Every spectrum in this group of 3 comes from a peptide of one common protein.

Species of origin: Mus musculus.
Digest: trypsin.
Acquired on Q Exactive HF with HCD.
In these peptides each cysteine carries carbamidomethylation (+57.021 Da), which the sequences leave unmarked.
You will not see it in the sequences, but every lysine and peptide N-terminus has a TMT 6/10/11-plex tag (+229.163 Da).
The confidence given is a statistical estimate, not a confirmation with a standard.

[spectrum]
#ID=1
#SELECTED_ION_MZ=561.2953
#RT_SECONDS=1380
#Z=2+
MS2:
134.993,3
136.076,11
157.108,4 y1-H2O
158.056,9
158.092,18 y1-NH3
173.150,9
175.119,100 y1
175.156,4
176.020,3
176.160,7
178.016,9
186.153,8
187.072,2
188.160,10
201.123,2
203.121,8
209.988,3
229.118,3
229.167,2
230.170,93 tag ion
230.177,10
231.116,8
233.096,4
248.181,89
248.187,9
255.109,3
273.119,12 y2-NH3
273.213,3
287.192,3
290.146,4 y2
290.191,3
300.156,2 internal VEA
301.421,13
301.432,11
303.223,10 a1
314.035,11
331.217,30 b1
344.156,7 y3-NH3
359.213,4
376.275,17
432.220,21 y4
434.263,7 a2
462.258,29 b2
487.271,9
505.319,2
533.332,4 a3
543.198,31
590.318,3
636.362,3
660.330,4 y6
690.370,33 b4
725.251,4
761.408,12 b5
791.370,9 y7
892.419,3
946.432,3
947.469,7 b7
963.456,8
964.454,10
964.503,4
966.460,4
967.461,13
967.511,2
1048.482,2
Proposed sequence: TMVEAADR (prob. 99%)

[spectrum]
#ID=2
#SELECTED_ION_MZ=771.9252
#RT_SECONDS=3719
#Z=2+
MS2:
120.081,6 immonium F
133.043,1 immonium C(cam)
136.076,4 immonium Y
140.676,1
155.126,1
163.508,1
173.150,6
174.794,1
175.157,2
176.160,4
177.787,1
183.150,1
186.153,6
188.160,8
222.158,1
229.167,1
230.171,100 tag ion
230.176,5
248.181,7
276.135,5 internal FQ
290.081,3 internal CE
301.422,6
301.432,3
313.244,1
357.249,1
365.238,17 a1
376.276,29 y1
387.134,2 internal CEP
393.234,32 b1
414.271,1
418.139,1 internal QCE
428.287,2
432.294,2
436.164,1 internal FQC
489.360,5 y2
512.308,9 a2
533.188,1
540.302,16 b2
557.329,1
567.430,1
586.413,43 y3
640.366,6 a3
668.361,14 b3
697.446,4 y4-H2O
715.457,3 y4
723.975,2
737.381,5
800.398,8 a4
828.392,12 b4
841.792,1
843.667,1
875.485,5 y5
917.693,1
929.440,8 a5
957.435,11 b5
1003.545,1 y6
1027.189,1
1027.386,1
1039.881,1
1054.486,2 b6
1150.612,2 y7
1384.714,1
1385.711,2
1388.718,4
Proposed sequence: YFQCEPLK (prob. 99%)

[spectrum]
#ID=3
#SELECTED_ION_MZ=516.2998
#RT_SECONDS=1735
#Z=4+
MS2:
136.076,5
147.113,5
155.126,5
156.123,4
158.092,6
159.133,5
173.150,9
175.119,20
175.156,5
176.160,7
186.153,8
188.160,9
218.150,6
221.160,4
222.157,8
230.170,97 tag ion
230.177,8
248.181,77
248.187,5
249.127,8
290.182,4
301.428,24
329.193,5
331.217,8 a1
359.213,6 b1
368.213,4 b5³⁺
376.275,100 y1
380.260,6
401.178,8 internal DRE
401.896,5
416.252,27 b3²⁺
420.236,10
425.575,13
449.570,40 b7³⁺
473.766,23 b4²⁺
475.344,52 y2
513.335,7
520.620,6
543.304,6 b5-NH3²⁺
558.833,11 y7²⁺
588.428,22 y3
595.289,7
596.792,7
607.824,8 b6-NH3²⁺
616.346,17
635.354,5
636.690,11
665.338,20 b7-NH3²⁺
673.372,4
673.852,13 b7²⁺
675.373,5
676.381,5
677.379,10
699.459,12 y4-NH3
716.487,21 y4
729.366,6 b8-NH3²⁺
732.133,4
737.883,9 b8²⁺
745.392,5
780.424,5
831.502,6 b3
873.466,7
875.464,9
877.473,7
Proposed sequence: EKDDREDQLVK (prob. 98%)

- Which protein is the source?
  CAP-Gly domain-containing linker protein 1 (Clip1, Q922J3).

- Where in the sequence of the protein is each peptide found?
  YFQCEPLK (108-115), TMVEAADR (414-421), EKDDREDQLVK (864-874).

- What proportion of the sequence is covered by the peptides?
  27 of the 1391 residues, or 2%.